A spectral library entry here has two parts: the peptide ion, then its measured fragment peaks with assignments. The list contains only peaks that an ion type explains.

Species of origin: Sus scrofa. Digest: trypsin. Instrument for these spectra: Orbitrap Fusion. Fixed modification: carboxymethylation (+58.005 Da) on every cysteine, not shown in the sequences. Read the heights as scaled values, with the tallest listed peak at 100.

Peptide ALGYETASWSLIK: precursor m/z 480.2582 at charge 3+
129.103=12.8% y1-H2O / 130.087=17.6% y1-NH3 / 136.076=53.4% immonium Y / 145.098=4.3% int(TA-CO) / 147.114=32.8% y1 / 157.135=100.0% a2
159.093=35.4% immonium W / 173.093=3.2% int(TA) / 173.129=8.6% int(SL-CO) / 185.130=24.5% b2 / 193.098=99.7% int(GY-CO) / 201.125=9.6% int(SL)
213.088=9.6% int(ET-H2O) / 221.093=26.0% int(GY) / 231.100=4.1% int(ET) / 242.151=11.7% b3 / 242.188=5.2% y2-H2O / 246.125=17.6% int(SW-CO)
256.110=6.0% int(SW-H2O) / 260.199=31.9% y2 / 265.120=4.3% int(YE-CO) / 274.120=23.6% int(SW) / 293.115=9.7% int(YE) / 314.210=3.3% int(SLI)
315.188=5.2% y5-NH3++ / 343.143=18.3% int(SWS-H2O) / 350.137=10.5% int(GYE) / 361.154=14.2% int(SWS) / 373.284=16.7% y3 / 376.154=7.6% int(YET-H2O)
377.221=16.8% a4 / 387.207=5.4% b4-H2O / 394.166=4.1% int(YET) / 405.216=5.7% b4 / 451.187=6.1% int(GYET) / 460.316=72.4% y4
474.237=11.5% int(SWSL) / 506.266=5.4% a5 / 534.258=5.5% b5 / 617.297=15.7% b6-H2O / 618.820=2.9% y11-H2O++ / 635.308=5.8% b6
646.396=45.0% y5 / 688.336=3.3% b7-H2O / 715.416=6.3% y6-H2O / 733.428=98.0% y6 / 786.455=8.9% y7-H2O / 804.465=27.9% y7
887.503=10.9% y8-H2O / 905.509=21.3% y8 / 1016.543=13.6% y9-H2O / 1034.552=9.4% y9
ID confidence: near certain

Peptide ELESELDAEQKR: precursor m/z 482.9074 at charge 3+
159.077=3.6% int(DA-CO) / 173.093=2.0% int(AE-CO) / 175.120=24.0% y1 / 187.072=2.3% int(DA) / 189.088=21.7% int(ES-CO) / 199.072=16.6% int(ES-H2O)
201.088=2.5% int(AE) / 201.124=3.9% int(LD-CO) / 215.140=51.0% a2 / 217.083=30.2% int(ES) / 225.125=18.8% b2-H2O / 229.119=6.1% int(LD)
243.135=7.9% b2 / 271.658=2.5% y4-H2O++ / 303.216=8.1% y2 / 316.115=2.4% int(DAE) / 316.182=25.6% y5++ / 328.116=14.5% int(ESE-H2O)
330.169=2.6% int(LES) / 346.127=5.5% int(ESE) / 354.168=4.6% b3-H2O / 373.696=29.1% y6++ / 414.251=2.5% y3-NH3 / 421.230=2.3% y7-H2O++
421.733=2.4% y7-H2O++ M+1 / 430.238=37.4% y7++ / 431.275=24.7% y3 / 441.202=5.0% b4-H2O / 445.194=2.7% int(SELD) / 459.210=2.1% b4
485.755=27.4% y8-H2O++ / 494.760=13.3% y8++ / 529.272=3.0% y9-H2O++ / 529.769=3.5% y9-H2O++ M+1 / 538.277=37.8% y9++ / 542.307=2.9% y4-H2O
560.319=26.9% y4 / 593.792=29.1% y10-H2O++ / 602.798=14.4% y10++ / 614.326=4.4% y5-NH3 / 631.356=62.1% y5 / 728.371=5.7% y6-H2O
729.360=10.0% y6-NH3 / 746.383=100.0% y6 / 842.438=2.2% y7-NH3 / 859.466=45.1% y7 / 970.501=2.1% y8-H2O / 988.510=8.1% y8
1075.538=4.1% y9
ID confidence: near certain

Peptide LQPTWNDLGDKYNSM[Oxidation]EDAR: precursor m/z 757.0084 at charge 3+
159.092=8.0% immonium W / 175.119=14.6% y1 / 225.124=30.4% b2-NH3 / 242.151=45.2% b2 / 246.157=54.0% y2 / 361.185=5.3% y3
614.267=15.9% y10-NH3++ / 651.288=4.8% y11++ / 676.634=12.4% y17+++ / 676.970=21.1% y17+++ M+1 / 707.830=6.5% y12++ / 724.303=10.4% y6
727.345=5.5% int(PTWNDL) / 765.341=8.8% y13++ / 774.337=7.2% y7-CH4SO / 790.357=4.9% y14-CH4SO++ / 822.366=12.1% y14++ / 838.337=11.7% y7
915.399=18.7% y15++ / 915.900=26.0% y15++ M+1 / 933.918=10.5% y16-CH4SO++ / 957.424=6.8% y16-NH3++ / 965.921=19.5% y16++ / 982.449=58.8% y17-CH4SO++
1001.407=11.7% y8 / 1005.446=8.7% y17-H2O++ / 1005.942=16.4% y17-NH3++ / 1014.446=73.0% y17++ / 1014.948=100.0% y17++ M+1 / 1129.486=5.3% y9
1130.495=7.2% y9 M+1 / 1237.545=16.6% y11-CH4SO / 1301.555=16.1% y11 / 1414.641=6.3% y12
ID confidence: near certain

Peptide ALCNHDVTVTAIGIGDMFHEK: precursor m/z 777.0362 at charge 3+
157.134=5.7% a2 / 258.145=5.6% y2-H2O / 286.141=5.4% int(IGD) / 413.217=14.5% y3 / 517.245=7.5% y9++ / 547.753=20.3% b10-H2O++
556.756=9.2% b10++ / 560.285=7.7% y4 / 573.792=6.5% y10++ / 583.270=12.9% b11-H2O++ / 609.304=6.6% y11++ / 691.328=12.2% y5
806.357=8.2% y6 / 811.351=19.2% b7 / 863.378=58.4% y7 / 894.387=12.4% b8-H2O / 912.398=18.0% b8 / 976.463=19.1% y8
993.457=10.7% b9-H2O / 1011.467=14.1% b9 / 1015.477=5.5% y9-H2O / 1033.486=100.0% y9 / 1094.497=14.0% b10-H2O / 1112.509=11.1% b10
1146.560=24.1% y10 / 1165.535=17.1% b11-H2O / 1183.542=22.3% b11 / 1217.604=10.2% y11 / 1353.654=10.2% b13
ID confidence: near certain